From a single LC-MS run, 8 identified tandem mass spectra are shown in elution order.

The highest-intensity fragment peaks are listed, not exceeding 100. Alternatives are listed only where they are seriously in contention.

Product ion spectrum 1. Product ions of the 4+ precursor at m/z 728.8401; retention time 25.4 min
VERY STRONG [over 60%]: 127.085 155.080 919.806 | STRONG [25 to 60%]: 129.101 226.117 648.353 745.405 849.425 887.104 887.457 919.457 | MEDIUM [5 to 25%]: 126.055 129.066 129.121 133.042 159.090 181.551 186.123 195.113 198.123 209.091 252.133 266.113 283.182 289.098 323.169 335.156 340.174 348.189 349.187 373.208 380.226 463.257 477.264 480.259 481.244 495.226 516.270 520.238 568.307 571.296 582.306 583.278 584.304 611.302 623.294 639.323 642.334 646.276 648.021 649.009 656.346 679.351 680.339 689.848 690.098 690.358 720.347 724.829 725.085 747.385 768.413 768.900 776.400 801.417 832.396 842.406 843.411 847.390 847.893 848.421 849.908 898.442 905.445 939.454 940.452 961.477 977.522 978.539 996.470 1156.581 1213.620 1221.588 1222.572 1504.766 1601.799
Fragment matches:
* 648.353 = y(5)
* 745.405 = y(6)
* 373.208 = y(6)++
* 905.445 = y(7)
* 289.098 = b(2)
* 849.425 = b(6)
* 977.522 = b(7)
* 847.390 = b(13)++
* 832.396 = b(6)-NH3
* 480.259 = b(7)-H2O++
* 133.042 = immonium C(cam)
* 159.090 = immonium W
* 847.893 = b(13)++ 13C
Peptide call: QC[Carbamidomethyl]LRYKKPEC[Carbamidomethyl]QSDWQC[Carbamidomethyl]PGKKRC[Carbamidomethyl] [fairly high]
Elemental formula: C121H194N40O36S4; Observed mass: 2911.331 Da

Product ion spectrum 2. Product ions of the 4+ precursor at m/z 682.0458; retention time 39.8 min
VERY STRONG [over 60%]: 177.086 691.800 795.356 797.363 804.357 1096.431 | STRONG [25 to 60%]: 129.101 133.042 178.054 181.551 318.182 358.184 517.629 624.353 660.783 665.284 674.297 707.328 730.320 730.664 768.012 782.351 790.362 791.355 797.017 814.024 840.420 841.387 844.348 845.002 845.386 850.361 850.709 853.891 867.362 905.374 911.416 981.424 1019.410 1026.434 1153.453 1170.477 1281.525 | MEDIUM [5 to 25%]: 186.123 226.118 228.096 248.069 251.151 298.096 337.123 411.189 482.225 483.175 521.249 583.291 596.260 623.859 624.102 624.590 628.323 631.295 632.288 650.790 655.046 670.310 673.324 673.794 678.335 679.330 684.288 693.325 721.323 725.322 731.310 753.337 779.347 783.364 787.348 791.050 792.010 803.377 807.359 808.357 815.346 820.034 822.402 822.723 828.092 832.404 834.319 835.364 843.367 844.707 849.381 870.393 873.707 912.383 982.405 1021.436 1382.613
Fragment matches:
* 177.086 = y(2)
* 337.123 = y(3)
* 674.297 = y(6)
* 834.319 = y(7)
* 905.374 = y(8)
* 1019.410 = y(9)
* 358.184 = b(3)
* 521.249 = b(4)
* 707.328 = b(5)
* 867.362 = b(6)
* 1096.431 = b(8)
* 1153.453 = b(9)
* 1281.525 = b(10)
* 1382.613 = b(11)
* 691.800 = b(11)++
* 804.357 = b(14)++
* 853.891 = b(15)++
* 631.295 = b(17)+++
* 1026.434 = b(18)++
* 730.320 = b(19)+++
* 768.012 = b(20)+++
* 797.017 = b(21)+++
* 850.361 = b(22)+++
* 731.310 = b(12)-H2O++
* 795.356 = b(14)-H2O++
* 845.386 = b(15)-NH3++
* 679.330 = a(5)
* 226.118 = int(PGA)
* 483.175 = int(NAC[Carbamidomethyl]H)
* 133.042 = immonium C(cam)
Peptide call: NSRYWC[Carbamidomethyl]NDGKTPGAVNAC[Carbamidomethyl]HLSC[Carbamidomethyl]SA [high]
Elemental formula: C111H169N37O38S3; Observed mass: 2724.154 Da

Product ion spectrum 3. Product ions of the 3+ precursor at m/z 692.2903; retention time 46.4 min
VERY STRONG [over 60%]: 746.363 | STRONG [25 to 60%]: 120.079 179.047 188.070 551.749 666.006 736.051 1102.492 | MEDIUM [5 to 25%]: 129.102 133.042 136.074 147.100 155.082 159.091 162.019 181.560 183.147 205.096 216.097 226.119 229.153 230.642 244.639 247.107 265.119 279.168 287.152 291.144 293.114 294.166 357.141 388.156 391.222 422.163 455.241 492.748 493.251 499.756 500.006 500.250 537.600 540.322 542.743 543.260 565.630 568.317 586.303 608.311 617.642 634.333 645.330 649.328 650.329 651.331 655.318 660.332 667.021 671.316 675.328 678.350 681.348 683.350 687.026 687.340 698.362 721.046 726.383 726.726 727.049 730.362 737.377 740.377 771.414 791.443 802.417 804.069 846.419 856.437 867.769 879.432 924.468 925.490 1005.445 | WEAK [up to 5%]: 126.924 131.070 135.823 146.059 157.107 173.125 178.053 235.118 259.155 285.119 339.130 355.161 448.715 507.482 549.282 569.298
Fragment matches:
* 179.047 = y(1)
* 746.363 = y(6)
* 1005.445 = y(9)
* 1102.492 = y(10)
* 551.749 = y(10)++
* 293.114 = b(2)
* 542.743 = y(10)-H2O++
* 422.163 = b(3)-H2O
* 265.119 = a(2)
* 226.119 = int(APG)
* 357.141 = int(PGSD)
* 568.317 = int(PRSNL)
* 120.079 = immonium F
* 133.042 = immonium C(cam)
* 136.074 = immonium Y
Peptide call: EYFSQSC[Carbamidomethyl]APGSDPRSNLC[Carbamidomethyl] [fairly high]
Elemental formula: C85H127N25O32S2; Observed mass: 2073.849 Da

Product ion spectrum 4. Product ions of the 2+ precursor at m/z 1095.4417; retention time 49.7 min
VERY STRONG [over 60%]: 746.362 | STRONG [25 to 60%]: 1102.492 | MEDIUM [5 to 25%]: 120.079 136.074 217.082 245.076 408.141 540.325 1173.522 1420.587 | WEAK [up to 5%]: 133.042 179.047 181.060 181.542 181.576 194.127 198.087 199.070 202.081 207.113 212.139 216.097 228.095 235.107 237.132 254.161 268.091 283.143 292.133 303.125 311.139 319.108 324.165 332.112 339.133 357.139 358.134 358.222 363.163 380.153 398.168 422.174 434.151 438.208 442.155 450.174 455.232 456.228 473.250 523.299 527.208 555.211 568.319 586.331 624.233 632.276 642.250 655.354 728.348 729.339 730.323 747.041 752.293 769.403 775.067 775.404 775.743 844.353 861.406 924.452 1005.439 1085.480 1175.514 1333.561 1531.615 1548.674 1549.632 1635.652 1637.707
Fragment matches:
* 179.047 = y(1)
* 292.133 = y(2)
* 746.362 = y(6)
* 1005.439 = y(9)
* 1102.492 = y(10)
* 1173.522 = y(11)
* 1333.561 = y(12)
* 1420.587 = y(13)
* 1548.674 = y(14)
* 245.076 = b(2)
* 408.141 = b(3)
* 555.211 = b(4)
* 642.250 = b(5)
* 632.276 = y(5)-NH3
* 728.348 = y(6)-H2O
* 729.339 = y(6)-NH3
* 844.353 = y(7)-NH3
* 1085.480 = y(10)-NH3
* 1531.615 = y(14)-NH3
* 624.233 = b(5)-H2O
* 752.293 = b(6)-H2O
* 217.082 = a(2)
* 198.087 = int(SQ-H2O)
* 202.081 = int(SN)
* 207.113 = int(FS-CO)
* 216.097 = int(SQ)
* 235.107 = int(FS)
* 254.161 = int(PR)
* 283.143 = int(YF-CO)
* 311.139 = int(YF)
* 319.108 = int(SC[Carbamidomethyl]A)
* 357.139 = int(PGSD)
* 363.163 = int(FSQ)
* 398.168 = int(YFS)
* 455.232 = int(PRSN)
* 568.319 = int(PRSNL)
* 120.079 = immonium F
* 133.042 = immonium C(cam)
* 136.074 = immonium Y
Peptide call: DEYFSQSC[Carbamidomethyl]APGSDPRSNLC[Carbamidomethyl] [high]
Elemental formula: C89H132N26O35S2; Observed mass: 2188.869 Da

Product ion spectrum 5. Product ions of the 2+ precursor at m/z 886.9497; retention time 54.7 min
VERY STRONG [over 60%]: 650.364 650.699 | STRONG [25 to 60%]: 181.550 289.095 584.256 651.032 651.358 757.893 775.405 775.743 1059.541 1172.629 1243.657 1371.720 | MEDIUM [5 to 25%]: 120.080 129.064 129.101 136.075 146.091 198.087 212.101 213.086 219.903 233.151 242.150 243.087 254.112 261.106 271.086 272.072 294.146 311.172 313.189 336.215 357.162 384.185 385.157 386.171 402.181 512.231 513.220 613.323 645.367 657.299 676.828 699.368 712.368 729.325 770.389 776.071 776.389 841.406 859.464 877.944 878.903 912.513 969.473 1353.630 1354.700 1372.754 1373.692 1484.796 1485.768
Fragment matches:
* 233.151 = y(2)
* 859.464 = y(8)
* 1059.541 = y(10)
* 1172.629 = y(11)
* 1243.657 = y(12)
* 1371.720 = y(13)
* 1484.796 = y(14)
* 289.095 = b(2)
* 402.181 = b(3)
* 613.323 = y(12)-H2O++
* 1354.700 = y(13)-NH3
* 271.086 = b(2)-H2O
* 272.072 = b(2)-NH3
* 385.157 = b(3)-NH3
* 512.231 = b(4)-H2O
* 513.220 = b(4)-NH3
* 584.256 = b(5)-NH3
* 1353.630 = b(12)-NH3
* 676.828 = b(12)-H2O++
* 261.106 = a(2)
* 877.944 = precursor-H2O++
* 313.189 = int(IQA)
Peptide call: QC[Carbamidomethyl]IQAIAENRADAVTL [fairly high]
Elemental formula: C73H125N23O26S; Observed mass: 1771.885 Da

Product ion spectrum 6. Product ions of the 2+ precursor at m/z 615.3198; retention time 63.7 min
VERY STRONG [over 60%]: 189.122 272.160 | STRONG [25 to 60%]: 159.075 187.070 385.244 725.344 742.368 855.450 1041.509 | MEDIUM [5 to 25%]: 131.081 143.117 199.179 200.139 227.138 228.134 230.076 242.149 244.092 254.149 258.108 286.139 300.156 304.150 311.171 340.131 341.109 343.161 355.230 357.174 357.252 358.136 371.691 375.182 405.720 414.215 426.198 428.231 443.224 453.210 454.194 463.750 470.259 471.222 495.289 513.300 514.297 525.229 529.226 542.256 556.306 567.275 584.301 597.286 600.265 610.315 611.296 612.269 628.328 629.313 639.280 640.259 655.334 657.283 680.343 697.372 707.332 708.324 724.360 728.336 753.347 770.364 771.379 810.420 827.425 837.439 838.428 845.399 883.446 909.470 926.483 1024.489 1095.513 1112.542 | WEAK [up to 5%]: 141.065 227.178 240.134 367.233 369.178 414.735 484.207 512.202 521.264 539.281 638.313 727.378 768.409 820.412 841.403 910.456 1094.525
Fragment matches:
* 189.122 = y(2)
* 304.150 = y(3)
* 375.182 = y(4)
* 845.399 = y(8)
* 159.075 = b(2)
* 272.160 = b(3)
* 385.244 = b(4)
* 513.300 = b(5)
* 628.328 = b(6)
* 742.368 = b(7)
* 855.450 = b(8)
* 926.483 = b(9)
* 1041.509 = b(10)
* 1112.542 = b(11)
* 286.139 = y(3)-H2O
* 357.174 = y(4)-H2O
* 470.259 = y(5)-H2O
* 584.301 = y(6)-H2O
* 141.065 = b(2)-H2O
* 254.149 = b(3)-H2O
* 367.233 = b(4)-H2O
* 495.289 = b(5)-H2O
* 610.315 = b(6)-H2O
* 611.296 = b(6)-NH3
* 724.360 = b(7)-H2O
* 725.344 = b(7)-NH3
* 837.439 = b(8)-H2O
* 838.428 = b(8)-NH3
* 909.470 = b(9)-NH3
* 1024.489 = b(10)-NH3
* 1094.525 = b(11)-H2O
* 1095.513 = b(11)-NH3
* 131.081 = a(2)
* 187.070 = int(AD)
* 200.139 = int(NI-CO)
* 228.134 = int(NI)
* 230.076 = int(DN)
* 242.149 = int(LQ)
* 244.092 = int(QD)
* 258.108 = int(ADA)
* 300.156 = int(IAD)
* 343.161 = int(DNI)
* 355.230 = int(LLQ)
* 358.136 = int(QDN)
Peptide call: SALLQDNIADAV [high]
Elemental formula: C52H88N14O20; Observed mass: 1228.625 Da

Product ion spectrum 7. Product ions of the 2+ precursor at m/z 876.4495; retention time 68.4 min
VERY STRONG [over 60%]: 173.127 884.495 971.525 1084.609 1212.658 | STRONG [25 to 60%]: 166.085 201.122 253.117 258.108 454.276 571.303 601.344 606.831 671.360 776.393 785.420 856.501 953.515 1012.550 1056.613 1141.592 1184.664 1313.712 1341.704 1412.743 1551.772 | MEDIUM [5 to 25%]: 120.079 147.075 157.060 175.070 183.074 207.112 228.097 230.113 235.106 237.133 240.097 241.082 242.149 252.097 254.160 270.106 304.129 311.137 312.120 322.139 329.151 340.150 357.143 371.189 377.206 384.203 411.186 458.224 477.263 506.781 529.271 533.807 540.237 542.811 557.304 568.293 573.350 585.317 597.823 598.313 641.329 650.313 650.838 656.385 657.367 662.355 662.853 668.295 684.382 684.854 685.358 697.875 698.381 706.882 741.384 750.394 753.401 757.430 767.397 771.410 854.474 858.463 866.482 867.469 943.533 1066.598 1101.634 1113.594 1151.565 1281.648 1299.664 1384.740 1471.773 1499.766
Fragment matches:
* 166.085 = y(1)
* 253.117 = y(2)
* 340.150 = y(3)
* 411.186 = y(4)
* 540.237 = y(5)
* 668.295 = y(6)
* 1151.565 = y(11)
* 1551.772 = y(14)
* 776.393 = y(14)++
* 201.122 = b(2)
* 454.276 = b(4)
* 601.344 = b(5)
* 785.420 = b(7)
* 884.495 = b(8)
* 971.525 = b(9)
* 1084.609 = b(10)
* 542.811 = b(10)++
* 1212.658 = b(11)
* 606.831 = b(11)++
* 1341.704 = b(12)
* 671.360 = b(12)++
* 1412.743 = b(13)
* 706.882 = b(13)++
* 1499.766 = b(14)
* 750.394 = b(14)++
* 235.106 = y(2)-H2O
* 322.139 = y(3)-H2O
* 767.397 = y(14)-H2O++
* 866.482 = b(8)-H2O
* 867.469 = b(8)-NH3
* 953.515 = b(9)-H2O
* 477.263 = b(9)-H2O++
* 1066.598 = b(10)-H2O
* 533.807 = b(10)-H2O++
* 662.355 = b(12)-H2O++
* 662.853 = b(12)-NH3++
* 697.875 = b(13)-H2O++
* 741.384 = b(14)-H2O++
* 173.127 = a(2)
* 573.350 = a(5)
* 757.430 = a(7)
* 856.501 = a(8)
* 943.533 = a(9)
* 1056.613 = a(10)
* 1313.712 = a(12)
* 147.075 = int(SS-CO)
* 157.060 = int(SS-H2O)
* 175.070 = int(SS)
* 230.113 = int(QE-CO)
* 240.097 = int(QE-H2O)
* 242.149 = int(LQ)
* 254.160 = int(PR)
* 258.108 = int(QE)
* 371.189 = int(LQE)
* 458.224 = int(SLQE)
* 684.382 = int(PRFPSV)
* 120.079 = immonium F
Peptide call: SLPRFPSVSLQEASSF [high]
Elemental formula: C79H122N20O25; Observed mass: 1750.884 Da

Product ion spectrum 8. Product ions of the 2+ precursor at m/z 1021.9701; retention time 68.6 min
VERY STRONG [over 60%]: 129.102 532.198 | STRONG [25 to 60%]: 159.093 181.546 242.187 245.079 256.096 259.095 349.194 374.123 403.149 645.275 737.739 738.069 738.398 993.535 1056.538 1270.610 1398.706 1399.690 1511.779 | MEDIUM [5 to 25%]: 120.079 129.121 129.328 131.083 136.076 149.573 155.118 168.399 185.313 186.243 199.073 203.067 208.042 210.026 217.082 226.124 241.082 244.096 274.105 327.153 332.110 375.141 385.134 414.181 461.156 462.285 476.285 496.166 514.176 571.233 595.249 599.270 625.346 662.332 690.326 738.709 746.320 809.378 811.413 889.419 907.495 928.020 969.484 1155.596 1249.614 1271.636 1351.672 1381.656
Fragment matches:
* 349.194 = y(3)
* 462.285 = y(4)
* 625.346 = y(5)
* 811.413 = y(6)
* 969.484 = y(8)
* 1056.538 = y(9)
* 1155.596 = y(10)
* 1270.610 = y(11)
* 1398.706 = y(12)
* 1511.779 = y(13)
* 274.105 = b(3)
* 403.149 = b(4)
* 532.198 = b(5)
* 645.275 = b(6)
* 1381.656 = y(12)-NH3
* 256.096 = b(3)-H2O
* 385.134 = b(4)-H2O
* 514.176 = b(5)-H2O
* 131.083 = a(2)
* 332.110 = int(SDE)
* 374.123 = int(DEE)
* 461.156 = int(SDEE)
* 136.076 = immonium Y
* 159.093 = immonium W
Peptide call: ASDEEIQDVSGTWYLKAM [high]
Elemental formula: C89H135N21O32S; Observed mass: 2041.926 Da

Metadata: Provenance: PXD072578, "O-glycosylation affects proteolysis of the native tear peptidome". Sampled organism(s): Homo sapiens. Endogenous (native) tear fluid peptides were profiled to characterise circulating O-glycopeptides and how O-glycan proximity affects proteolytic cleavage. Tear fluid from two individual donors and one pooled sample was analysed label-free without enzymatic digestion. Sample preparation did not include digestion with a protease. For these measurements the instrument was Orbitrap Eclipse and fragmentation was done by HCD.